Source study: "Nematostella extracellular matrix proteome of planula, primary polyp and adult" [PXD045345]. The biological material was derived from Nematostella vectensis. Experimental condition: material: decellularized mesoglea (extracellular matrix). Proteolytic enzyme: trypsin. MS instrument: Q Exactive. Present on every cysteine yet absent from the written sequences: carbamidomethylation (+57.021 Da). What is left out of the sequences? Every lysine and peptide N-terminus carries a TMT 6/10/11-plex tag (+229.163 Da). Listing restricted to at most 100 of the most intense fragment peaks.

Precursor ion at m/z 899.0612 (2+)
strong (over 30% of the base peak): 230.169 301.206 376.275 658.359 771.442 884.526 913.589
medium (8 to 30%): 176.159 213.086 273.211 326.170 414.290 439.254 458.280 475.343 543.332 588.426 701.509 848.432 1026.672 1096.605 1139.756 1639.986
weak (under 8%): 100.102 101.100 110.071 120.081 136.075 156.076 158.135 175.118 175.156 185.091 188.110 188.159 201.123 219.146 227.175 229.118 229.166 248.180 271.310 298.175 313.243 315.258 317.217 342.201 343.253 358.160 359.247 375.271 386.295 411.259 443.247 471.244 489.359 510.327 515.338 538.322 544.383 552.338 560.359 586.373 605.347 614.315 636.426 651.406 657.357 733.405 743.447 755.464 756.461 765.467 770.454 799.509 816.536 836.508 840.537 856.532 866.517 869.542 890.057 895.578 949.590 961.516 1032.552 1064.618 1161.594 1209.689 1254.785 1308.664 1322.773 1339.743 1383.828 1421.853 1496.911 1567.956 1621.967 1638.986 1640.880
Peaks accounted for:
y1 +K	376.28
y2 +V	475.34
y3 +L	588.43
y4 +L	701.51
y5 +D	816.54
y6 +P	913.59
y7 +L	1026.67
y8 +I	1139.76
y9 +D	1254.79
y10 +E	1383.83
y11 +L	1496.91
b1 +A	301.21
b2 +L	414.29
b3 +E	543.33
b4 +D	658.36
b5 +I	771.44
b6 +L	884.53
b8 +PD	1096.61
b9 +L	1209.69
b10 +L	1322.77
b11 +V	1421.85
y1-NH3	359.25
y5-NH3	799.51
y6-H2O	895.58
b6-H2O	866.52
a1	273.21
a2	386.30
a3	515.34
a5	743.45
a6	856.53
precursor-H2O²⁺	890.06
internal PD-CO	185.09
internal DI-CO	201.12
internal PD	213.09
internal IL	227.18
internal DI	229.12
internal LPD	326.17
internal DIL	342.20
internal LED	358.16
internal DILP	439.25
internal LEDI	471.24
internal PDLLV	538.32
intact tag	230.17
ID: ALEDILPDLLVK
Conf.: confident
Also possible: none
Chemical formula: C78[13C]8H147N15[15N]2O23; Calculated mass: 1796.1065 Da; Precursor error: +0.8 ppm; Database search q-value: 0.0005; Protein match: TOG domain-containing protein (NEMVEDRAFT_v1g168356, A7SAH1); Protein positions: 696-707; Taxon: Nematostella vectensis